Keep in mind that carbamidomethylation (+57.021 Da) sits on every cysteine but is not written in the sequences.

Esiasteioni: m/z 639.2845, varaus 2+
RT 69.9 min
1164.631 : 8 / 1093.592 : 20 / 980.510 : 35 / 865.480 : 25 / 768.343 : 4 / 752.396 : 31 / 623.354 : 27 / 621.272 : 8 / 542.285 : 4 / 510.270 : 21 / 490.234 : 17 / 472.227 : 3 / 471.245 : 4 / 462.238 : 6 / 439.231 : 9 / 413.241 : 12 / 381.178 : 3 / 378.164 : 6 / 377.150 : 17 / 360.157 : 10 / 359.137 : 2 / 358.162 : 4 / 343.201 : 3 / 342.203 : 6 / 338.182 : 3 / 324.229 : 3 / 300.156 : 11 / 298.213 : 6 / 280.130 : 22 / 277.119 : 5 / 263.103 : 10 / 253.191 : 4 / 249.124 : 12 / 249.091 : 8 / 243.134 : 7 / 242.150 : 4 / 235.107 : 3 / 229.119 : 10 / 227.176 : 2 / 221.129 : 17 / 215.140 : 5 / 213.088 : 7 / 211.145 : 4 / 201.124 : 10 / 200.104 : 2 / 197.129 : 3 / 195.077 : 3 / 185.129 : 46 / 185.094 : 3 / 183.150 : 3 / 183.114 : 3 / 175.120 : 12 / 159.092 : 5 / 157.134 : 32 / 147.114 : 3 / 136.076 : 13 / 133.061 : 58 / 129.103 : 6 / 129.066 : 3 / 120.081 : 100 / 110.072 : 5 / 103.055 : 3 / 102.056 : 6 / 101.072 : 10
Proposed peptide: M(ox)TQIMFETFN (0.99)
Elemental formula: C56H84N12O18S2; Matched intensity: 37%; Cleavages seen: 8 of 9; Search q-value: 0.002; Precursor neutral mass: 1276.554 Da; Termini: one end was not made by the enzyme
Identified fragments:
y1 133.061
y2 280.130
y3 381.178
b2 249.091
b3 377.150
b4 490.234
b5 621.272
b6 768.343
y2-NH3 263.103
b2-CH4SO 185.094
b3-H2O 359.137
b4-H2O 472.227
a4 462.238
int. TQI 343.201
immonium Q 101.072
immonium E 102.056
immonium F 120.081

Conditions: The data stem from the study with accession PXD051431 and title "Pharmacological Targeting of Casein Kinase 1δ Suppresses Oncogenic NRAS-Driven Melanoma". Sample origin: Homo sapiens. Experimental condition: strain: SK-MEL-103; material: cells; treatment: bait: FLAG-S-NRAS Q61R; extract: tandem affinity purification (anti-FLAG then S-protein). The proteins were cleaved with trypsin. Instrument = Q Exactive; fragmentation = HCD.